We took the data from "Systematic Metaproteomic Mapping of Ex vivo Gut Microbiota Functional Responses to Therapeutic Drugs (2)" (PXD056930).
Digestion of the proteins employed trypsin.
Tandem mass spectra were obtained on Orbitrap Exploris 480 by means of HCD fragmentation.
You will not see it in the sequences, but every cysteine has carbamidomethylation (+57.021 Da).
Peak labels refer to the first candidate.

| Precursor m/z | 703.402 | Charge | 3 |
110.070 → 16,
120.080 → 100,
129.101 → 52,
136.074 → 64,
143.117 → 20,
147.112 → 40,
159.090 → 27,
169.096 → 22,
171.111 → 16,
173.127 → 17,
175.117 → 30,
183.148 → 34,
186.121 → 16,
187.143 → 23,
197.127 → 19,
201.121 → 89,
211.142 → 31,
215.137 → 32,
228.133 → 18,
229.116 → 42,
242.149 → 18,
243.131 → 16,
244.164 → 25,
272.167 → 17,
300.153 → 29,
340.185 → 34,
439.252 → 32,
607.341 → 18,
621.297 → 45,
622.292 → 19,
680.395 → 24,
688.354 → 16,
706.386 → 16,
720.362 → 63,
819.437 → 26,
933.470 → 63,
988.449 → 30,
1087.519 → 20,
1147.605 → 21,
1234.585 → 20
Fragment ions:
147.112	y1 +K
621.297	y6
720.362	y7 +V
819.437	y8 +V
933.470	y9 +N
1147.605	y11 +TI
242.149	b3 +AGL
680.395	b7
129.101	y1-H2O
706.386	y14-NH3^2
340.185	int PIE
439.252	int PIEV
607.341	int PIEVPA
Putative peptide: AGLPIEVPAITINVVCGSGLK [90%]
Molecular formula: C94H162N24O28S; Calculated monoisotopic mass: 2107.1711 Da; Explained intensity: 36%